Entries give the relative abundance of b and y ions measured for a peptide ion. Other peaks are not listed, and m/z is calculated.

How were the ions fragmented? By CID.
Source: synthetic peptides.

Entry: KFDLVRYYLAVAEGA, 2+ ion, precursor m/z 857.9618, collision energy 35
347.156 3 y4
391.198 2 b3
446.225 1 y5
504.282 2 b4
517.262 3 y6
543.293 2 b8++
556.790 2 y10++
599.835 5 b9++
603.350 4 b5
606.325 2 y11++
630.346 3 y7
635.353 8 b10++
662.867 2 y12++
684.887 33 b11++
720.406 11 b12++
759.451 5 b6
784.927 24 b13++
793.409 11 y8
813.438 100 b14++
922.515 3 b7
956.472 2 y9
1085.578 10 b8
1112.573 6 y10
1198.662 10 b9
1211.642 3 y11
1269.699 5 b10
1324.726 6 y12
1368.767 17 b11
1439.753 5 y13
1586.821 2 y14

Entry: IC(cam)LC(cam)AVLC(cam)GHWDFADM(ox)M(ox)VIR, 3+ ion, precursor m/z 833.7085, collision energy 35
274.122 8 b2
387.206 4 b3
434.207 2 y7++
547.237 2 b4
592.772 1 b10++
618.274 4 b5
681.342 4 y5
717.342 10 b6
726.824 2 y11++
743.325 6 b12++
755.334 8 y12++
796.369 25 y6
816.860 4 b13++
867.406 5 y7
891.892 29 y14++
909.892 3 b15++
941.426 17 y15++
976.944 25 y16++
990.457 2 b8
1014.475 5 y8
1047.478 1 b9
1056.927 48 b17++
1106.461 3 b18++
1113.502 100 y18++
1129.502 3 y9
1163.003 2 b19++
1193.517 9 y19++
1315.581 2 y10

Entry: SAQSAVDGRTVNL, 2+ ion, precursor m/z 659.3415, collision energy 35
246.145 25 y2
287.135 5 b3
345.213 3 y3
374.167 4 b4
445.204 21 b5
446.261 11 y4
487.239 3 b10++
516.278 2 y10++
536.773 12 b11++
544.273 27 b6
580.307 30 y11++
593.794 53 b12++
602.362 11 y5
615.826 5 y12++
716.321 3 b8
774.410 54 y7
872.422 23 b9
873.479 74 y8
944.516 13 y9
973.470 14 b10
1031.548 17 y10
1072.538 100 b11
1186.581 1 b12

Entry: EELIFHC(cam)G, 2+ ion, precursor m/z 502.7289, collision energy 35
236.070 2 y2
259.092 3 b2
317.144 2 y5++
372.177 4 b3
373.129 22 y3
438.208 2 y7++
485.261 15 b4
520.197 100 y4
632.329 2 b5
633.281 21 y5
746.365 8 y6
769.388 1 b6

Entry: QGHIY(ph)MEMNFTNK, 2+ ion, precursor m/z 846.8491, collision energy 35
261.156 8 y2
362.203 23 y3
436.230 56 b4
509.272 30 y4
592.717 2 b9++
623.315 34 y5
666.251 5 b10++
679.260 2 b5
685.780 5 y10++
716.775 5 b11++
754.355 100 y6
773.796 9 b12++
782.820 13 y12++
810.300 4 b6
883.398 23 y7
939.343 1 b7
1014.438 43 y8
1070.384 3 b8
1184.426 2 b9
1257.468 53 y9
1331.495 3 b10
1370.552 28 y10
1432.542 2 b11
1546.585 3 b12

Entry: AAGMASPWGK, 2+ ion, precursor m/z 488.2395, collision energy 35
143.081 5 b2
200.103 13 b3
204.134 5 y2
331.143 26 b4
388.692 3 y7++
390.214 3 y3
402.181 32 b5
417.202 23 y8++
452.721 11 y9++
574.298 59 y5
586.265 1 b7
645.336 100 y6
772.345 7 b8
776.376 14 y7
829.366 3 b9
833.397 66 y8
904.435 2 y9

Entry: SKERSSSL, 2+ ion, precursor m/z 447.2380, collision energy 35
132.102 2 y1
216.134 18 b2
219.134 11 y2
306.166 1 y3
338.175 8 b6++
345.177 10 b3
381.691 36 b7++
393.198 2 y4
403.722 18 y7++
501.278 7 b4
549.299 24 y5
588.310 5 b5
675.342 14 b6
678.342 100 y6
762.374 9 b7

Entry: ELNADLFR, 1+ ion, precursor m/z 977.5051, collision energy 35
322.187 3 y2
357.177 2 b3
435.271 100 y3
543.241 4 b5
550.298 5 y4
621.336 10 y5
656.325 9 b6
735.378 7 y6
803.393 5 b7
848.462 92 y7

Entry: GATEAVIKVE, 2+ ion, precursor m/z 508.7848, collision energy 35
148.060 15 y1
230.114 2 b3
247.129 85 y2
359.156 7 b4
375.224 46 y3
385.724 20 b8++
394.232 5 y7++
430.193 19 b5
435.258 19 b9++
444.755 23 y8++
480.274 9 y9++
488.308 83 y4
529.262 30 b6
587.376 37 y5
642.346 86 b7
658.413 26 y6
770.441 100 b8
787.456 6 y7
869.509 93 b9
888.504 2 y8

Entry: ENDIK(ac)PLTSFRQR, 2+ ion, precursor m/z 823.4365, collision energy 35
303.178 1 y2
359.120 2 b3
426.727 4 b7++
454.259 3 y7++
472.204 1 b4
502.785 7 y8++
587.838 9 y9++
606.347 1 y4
642.309 2 b5
644.380 100 y10++
693.379 4 y5
701.894 6 y11++
758.915 30 y12++
794.427 3 y6
1004.564 9 y8
1174.669 1 y9
1471.754 3 b12

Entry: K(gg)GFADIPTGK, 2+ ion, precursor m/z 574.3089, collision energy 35
204.134 4 y2
300.167 12 b2
305.182 6 y3
402.235 100 y4
447.235 26 b3
453.240 1 y9++
501.256 1 b9++
515.319 65 y5
518.272 16 b4
630.346 19 y6
633.299 55 b5
701.383 30 y7
746.383 93 b6
843.436 3 b7
848.451 28 y8
905.473 10 y9
944.484 9 b8
1001.505 4 b9

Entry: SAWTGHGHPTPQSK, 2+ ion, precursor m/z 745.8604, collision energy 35
234.145 4 y2
345.156 6 b3
362.203 3 y3
446.203 5 b4
459.256 84 y4
494.752 5 y9++
503.225 1 b5
516.736 3 b10++
523.262 9 y10++
560.304 8 y5
565.262 9 b11++
573.786 32 y11++
629.292 22 b12++
640.284 30 b6
657.357 97 y6
666.826 59 y12++
672.808 15 b13++
697.305 23 b7
702.344 6 y13++
794.416 18 y7
834.364 100 b8
851.437 47 y8
931.417 5 b9
988.496 33 y9
1032.465 43 b10
1045.517 32 y10
1129.517 3 b11
1146.565 19 y11
1257.576 11 b12
1332.644 1 y12